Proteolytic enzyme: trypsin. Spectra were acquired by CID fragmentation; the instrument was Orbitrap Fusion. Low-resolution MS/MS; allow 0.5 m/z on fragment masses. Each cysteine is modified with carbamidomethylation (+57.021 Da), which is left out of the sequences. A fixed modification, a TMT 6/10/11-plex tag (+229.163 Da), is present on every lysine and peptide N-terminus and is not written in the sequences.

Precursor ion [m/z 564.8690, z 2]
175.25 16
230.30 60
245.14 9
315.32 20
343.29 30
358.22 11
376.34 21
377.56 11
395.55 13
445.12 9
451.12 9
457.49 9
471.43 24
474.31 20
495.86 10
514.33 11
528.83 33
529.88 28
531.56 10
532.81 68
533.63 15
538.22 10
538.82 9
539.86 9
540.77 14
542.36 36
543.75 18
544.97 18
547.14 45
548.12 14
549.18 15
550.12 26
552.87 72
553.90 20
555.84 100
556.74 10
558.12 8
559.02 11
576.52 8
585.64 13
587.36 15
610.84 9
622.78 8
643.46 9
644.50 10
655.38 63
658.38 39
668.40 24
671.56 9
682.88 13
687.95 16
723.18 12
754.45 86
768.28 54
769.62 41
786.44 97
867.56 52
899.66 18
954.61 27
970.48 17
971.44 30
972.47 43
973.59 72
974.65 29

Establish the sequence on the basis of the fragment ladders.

Precursor record: m/z 564.8690 | charge 2+ | neutral mass 1127.723 Da.

y ions: C-terminus first, starting mass water plus a proton (19.018):
y(n) 474.31: +455.29 = residues left unassigned
y(n) 587.36: +113.05 = L/I
y(n) 658.38: +71.02 = A
y(n) 786.44: +128.06 = Q
Last y ion to MH+: 342.29 = L/I with the terminal +229.16

The b ions, taken from the N-terminus, build up from a proton (1.007):
b1 343.29: +342.28 = L/I with the terminal +229.16
b2 471.43: +128.14 = Q
b3 542.36: +70.93 = A
b4 655.38: +113.02 = L/I
b5 754.45: +99.07 = V
b6 867.56: +113.11 = L/I
b7 954.61: +87.05 = S
Last b -> MH+ - H2O (whole peptide): 156.11 = R

Spectrum assigned to IQAIVLSR (calc. 1127.723 Da). The mass differences alone cannot distinguish L from I.

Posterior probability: 99%
Assigned peaks:
y2-NH3+: 245.14
a1+: 315.32
b1+: 343.29
y3-NH3+: 358.22
b2+: 471.43
y4+: 474.31
a3+: 514.33
b3+: 542.36
p-H2O++: 555.84
y5+: 587.36
b4+: 655.38
y6+: 658.38
b5+: 754.45
y7+: 786.44
b6+: 867.56
b7+: 954.61